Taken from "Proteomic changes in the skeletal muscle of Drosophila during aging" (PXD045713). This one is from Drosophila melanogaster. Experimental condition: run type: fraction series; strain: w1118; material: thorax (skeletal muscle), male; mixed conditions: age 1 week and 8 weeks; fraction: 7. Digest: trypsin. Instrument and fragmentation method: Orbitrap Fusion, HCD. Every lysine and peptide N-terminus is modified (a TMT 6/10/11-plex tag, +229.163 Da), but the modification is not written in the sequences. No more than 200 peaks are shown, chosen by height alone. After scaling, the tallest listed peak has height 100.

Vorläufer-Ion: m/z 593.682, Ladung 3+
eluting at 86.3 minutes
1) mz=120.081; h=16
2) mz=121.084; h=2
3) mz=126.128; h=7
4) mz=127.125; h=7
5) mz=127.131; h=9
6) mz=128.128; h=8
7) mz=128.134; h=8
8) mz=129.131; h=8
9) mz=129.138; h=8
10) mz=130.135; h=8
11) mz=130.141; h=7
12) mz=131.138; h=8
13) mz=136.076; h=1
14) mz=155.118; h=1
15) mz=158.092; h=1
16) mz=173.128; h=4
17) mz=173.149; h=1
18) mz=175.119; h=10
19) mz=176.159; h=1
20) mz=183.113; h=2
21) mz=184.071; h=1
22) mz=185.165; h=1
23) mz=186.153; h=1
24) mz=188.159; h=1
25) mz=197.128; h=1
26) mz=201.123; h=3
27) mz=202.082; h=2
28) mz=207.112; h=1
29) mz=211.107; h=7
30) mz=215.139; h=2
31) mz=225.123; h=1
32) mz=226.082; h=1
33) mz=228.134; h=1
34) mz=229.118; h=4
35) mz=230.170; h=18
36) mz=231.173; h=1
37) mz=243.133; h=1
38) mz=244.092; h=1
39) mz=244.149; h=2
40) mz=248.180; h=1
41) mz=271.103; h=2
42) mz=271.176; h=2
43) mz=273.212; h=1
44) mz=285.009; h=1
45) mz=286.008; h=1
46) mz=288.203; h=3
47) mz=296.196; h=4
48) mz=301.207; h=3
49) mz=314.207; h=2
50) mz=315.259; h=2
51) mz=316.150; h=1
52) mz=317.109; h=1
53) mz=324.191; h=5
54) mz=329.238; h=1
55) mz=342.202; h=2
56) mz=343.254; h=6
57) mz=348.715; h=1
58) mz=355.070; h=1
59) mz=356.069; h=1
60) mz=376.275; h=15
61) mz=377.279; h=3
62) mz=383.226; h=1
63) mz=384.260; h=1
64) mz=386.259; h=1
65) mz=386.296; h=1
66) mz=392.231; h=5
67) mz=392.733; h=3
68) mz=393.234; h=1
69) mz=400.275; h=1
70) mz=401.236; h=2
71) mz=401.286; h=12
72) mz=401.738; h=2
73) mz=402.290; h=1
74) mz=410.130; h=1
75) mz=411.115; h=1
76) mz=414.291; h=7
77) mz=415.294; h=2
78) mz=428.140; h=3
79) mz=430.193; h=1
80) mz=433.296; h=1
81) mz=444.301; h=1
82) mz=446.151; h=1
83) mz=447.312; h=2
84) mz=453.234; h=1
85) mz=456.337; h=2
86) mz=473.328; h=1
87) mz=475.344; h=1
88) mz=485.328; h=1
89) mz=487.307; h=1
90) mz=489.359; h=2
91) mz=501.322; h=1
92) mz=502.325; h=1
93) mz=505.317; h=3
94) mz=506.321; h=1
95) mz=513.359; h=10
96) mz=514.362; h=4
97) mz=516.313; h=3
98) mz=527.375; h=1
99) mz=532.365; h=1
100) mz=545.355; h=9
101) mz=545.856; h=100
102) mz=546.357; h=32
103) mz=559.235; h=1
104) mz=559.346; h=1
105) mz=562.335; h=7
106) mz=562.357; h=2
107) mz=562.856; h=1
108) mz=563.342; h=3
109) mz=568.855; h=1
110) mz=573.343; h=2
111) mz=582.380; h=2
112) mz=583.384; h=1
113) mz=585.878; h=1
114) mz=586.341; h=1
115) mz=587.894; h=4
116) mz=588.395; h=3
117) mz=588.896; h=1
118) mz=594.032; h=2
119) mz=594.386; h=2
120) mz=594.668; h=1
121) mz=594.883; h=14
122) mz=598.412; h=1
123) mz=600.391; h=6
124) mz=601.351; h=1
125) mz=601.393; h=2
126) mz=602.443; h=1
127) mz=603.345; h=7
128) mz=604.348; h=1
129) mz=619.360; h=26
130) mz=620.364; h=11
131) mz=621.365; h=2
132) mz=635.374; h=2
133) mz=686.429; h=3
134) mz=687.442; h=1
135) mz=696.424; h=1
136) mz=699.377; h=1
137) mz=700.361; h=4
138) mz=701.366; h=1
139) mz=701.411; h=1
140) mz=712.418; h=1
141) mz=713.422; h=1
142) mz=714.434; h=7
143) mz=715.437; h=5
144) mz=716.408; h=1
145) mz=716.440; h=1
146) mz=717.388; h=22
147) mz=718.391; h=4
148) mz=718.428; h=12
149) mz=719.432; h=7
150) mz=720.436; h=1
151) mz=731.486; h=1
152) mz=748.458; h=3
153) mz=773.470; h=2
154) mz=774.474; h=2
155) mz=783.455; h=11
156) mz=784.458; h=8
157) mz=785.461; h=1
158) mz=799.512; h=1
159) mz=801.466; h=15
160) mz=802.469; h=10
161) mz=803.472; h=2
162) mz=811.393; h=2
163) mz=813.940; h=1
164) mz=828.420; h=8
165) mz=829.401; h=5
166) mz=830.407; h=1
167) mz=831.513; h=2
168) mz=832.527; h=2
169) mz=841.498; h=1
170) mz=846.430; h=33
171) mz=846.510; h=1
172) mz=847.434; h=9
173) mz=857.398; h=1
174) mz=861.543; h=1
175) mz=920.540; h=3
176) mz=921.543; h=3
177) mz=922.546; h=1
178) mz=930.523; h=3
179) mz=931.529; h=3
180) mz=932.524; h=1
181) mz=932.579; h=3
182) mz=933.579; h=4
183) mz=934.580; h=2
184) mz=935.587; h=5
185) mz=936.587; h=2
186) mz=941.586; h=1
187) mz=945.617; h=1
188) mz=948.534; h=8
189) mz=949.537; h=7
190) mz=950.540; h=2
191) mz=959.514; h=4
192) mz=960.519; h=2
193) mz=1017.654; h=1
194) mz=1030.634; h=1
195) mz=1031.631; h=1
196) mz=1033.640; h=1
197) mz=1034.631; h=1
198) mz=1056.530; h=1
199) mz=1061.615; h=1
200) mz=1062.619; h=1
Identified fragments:
m/z 376.275: y1
m/z 505.317: y2
m/z 562.335: y3
m/z 619.360: y4
m/z 718.428: y5
m/z 831.513: y6
m/z 301.207: b1
m/z 414.291: b2
m/z 513.359: b3
m/z 600.391: b4
m/z 714.434: b5
m/z 801.466: b6
m/z 948.534: b7
m/z 1061.615: b8
m/z 487.307: y2-H2O
m/z 601.351: y4-H2O
m/z 582.380: b4-H2O
m/z 696.424: b5-H2O
m/z 783.455: b6-H2O
m/z 930.523: b7-H2O
m/z 273.212: a1
m/z 386.296: a2
m/z 773.470: a6
m/z 920.540: a7
m/z 226.082: GGE-H2O internal
m/z 244.092: GGE internal
m/z 120.081: Imm-F
m/z 230.170: tag ion
m/z 126.128: tag reporter
m/z 127.125: tag reporter
m/z 127.131: tag reporter
m/z 128.128: tag reporter
m/z 128.134: tag reporter
m/z 129.131: tag reporter
m/z 129.138: tag reporter
m/z 130.135: tag reporter
m/z 130.141: tag reporter
m/z 131.138: tag reporter
m/z 121.084: Imm-F M+1
m/z 231.173: tag ion M+1
m/z 377.279: y1 M+1
m/z 415.294: b2 M+1
m/z 506.321: y2 M+1
m/z 514.362: b3 M+1
m/z 563.342: y3 M+1
m/z 583.384: b4-H2O M+1
m/z 601.393: b4 M+1
m/z 620.364: y4 M+1
m/z 621.365: y4 M+2
m/z 715.437: b5 M+1
m/z 716.440: b5 M+2
m/z 719.432: y5 M+1
m/z 720.436: y5 M+2
m/z 774.474: a6 M+1
m/z 784.458: b6-H2O M+1
m/z 785.461: b6-H2O M+2
m/z 802.469: b6 M+1
m/z 803.472: b6 M+2
m/z 921.543: a7 M+1
m/z 922.546: a7 M+2
m/z 931.529: b7-H2O M+1
m/z 949.537: b7 M+1
m/z 950.540: b7 M+2
Proposed sequence: ALVSNSFIVGGEK
Chance of being right: 0.90
Modifications: only the fixed ones
Monoisotopic mass: 1778.0344 Da
Share of listed intensity explained: 42%
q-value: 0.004
Residues whose order the peaks leave open: none